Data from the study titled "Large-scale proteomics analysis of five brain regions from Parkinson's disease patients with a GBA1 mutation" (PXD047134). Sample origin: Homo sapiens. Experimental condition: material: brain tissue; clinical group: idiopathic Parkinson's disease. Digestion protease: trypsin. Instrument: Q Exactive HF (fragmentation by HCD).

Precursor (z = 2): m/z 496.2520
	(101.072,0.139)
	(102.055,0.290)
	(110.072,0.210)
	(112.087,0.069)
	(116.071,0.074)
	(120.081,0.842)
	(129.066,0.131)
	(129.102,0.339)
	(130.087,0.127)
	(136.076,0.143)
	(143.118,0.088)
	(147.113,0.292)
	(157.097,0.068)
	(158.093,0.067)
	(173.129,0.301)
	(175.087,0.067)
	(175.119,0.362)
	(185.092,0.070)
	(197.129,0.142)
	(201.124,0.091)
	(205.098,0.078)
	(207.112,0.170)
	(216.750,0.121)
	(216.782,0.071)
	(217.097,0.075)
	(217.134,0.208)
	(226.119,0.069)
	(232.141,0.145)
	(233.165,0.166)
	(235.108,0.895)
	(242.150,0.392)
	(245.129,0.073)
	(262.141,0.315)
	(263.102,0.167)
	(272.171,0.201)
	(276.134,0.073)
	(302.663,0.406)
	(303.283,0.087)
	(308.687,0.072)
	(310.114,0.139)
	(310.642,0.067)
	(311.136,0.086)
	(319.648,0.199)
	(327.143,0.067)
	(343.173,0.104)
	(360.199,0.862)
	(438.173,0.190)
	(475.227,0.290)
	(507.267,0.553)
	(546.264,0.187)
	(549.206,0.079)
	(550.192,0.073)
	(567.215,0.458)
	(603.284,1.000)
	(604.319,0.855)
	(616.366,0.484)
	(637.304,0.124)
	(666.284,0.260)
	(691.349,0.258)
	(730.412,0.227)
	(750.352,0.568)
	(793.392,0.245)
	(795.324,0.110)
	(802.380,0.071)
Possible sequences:
- GALFGAN(+0.98)ANR | strong
Molecular formula: C42H66N14O14 | Share of listed intensity explained: 33% | Organism: Homo sapiens | Precursor neutral mass: 990.489 Da | Order taken from the database: G1-A2, A8-N9
Fragment ions: [(175.12, "y1"), (360.20, "y3"), (475.23, "y4"), (546.26, "y5"), (603.28, "y6"), (750.35, "y7"), (129.07, "b2"), (242.15, "b3"), (158.09, "y1-NH3"), (343.17, "y3-NH3"), (101.07, "a2"), (276.13, "internal-FGA"), (112.09, "imm. R-NH3"), (120.08, "imm. F")]